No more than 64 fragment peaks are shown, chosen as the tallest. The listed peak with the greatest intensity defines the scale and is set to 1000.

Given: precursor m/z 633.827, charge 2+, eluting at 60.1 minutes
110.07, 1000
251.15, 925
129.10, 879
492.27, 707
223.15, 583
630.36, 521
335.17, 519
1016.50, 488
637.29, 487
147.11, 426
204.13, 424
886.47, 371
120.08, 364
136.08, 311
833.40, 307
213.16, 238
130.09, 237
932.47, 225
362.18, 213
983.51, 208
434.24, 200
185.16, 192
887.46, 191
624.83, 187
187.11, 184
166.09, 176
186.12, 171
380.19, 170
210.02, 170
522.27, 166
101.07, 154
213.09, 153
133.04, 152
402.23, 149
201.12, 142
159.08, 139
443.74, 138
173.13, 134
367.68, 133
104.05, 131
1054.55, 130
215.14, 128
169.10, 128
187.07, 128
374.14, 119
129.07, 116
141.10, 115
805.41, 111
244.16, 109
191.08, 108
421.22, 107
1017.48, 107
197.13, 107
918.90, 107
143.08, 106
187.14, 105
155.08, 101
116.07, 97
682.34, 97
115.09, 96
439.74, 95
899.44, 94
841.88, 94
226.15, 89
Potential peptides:
- HLEAADPVVMGK, almost certain, 99%
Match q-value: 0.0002
Species: Homo sapiens
Neutral mass: 1265.639 Da
Order not fixed by the main ion series: H1-L2
Explained peaks:
y1: 147.11
y2: 204.13
y3: 335.17
y4: 434.24
y6: 630.36
y9: 887.46
y10: 1016.50
b2: 251.15
b3: 380.19
b5: 522.27
b6: 637.29
b7 2+: 367.68
b8: 833.40
b9: 932.47
y1-H2O: 129.10
y1-NH3: 130.09
y2-H2O: 186.12
y2-NH3: 187.11
b3-H2O: 362.18
a2: 223.15
parent-H2O 2+: 624.83
AA-CO internal: 115.09
AA internal: 143.08
AD-CO internal: 159.08
AD internal: 187.07
PV internal: 197.13
DP internal: 213.09
imm. M: 104.05
imm. H: 110.07

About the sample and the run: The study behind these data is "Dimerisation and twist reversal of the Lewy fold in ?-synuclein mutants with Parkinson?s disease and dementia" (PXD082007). Derived from Homo sapiens. Digested with trypsin. Tandem mass spectra were obtained by HCD.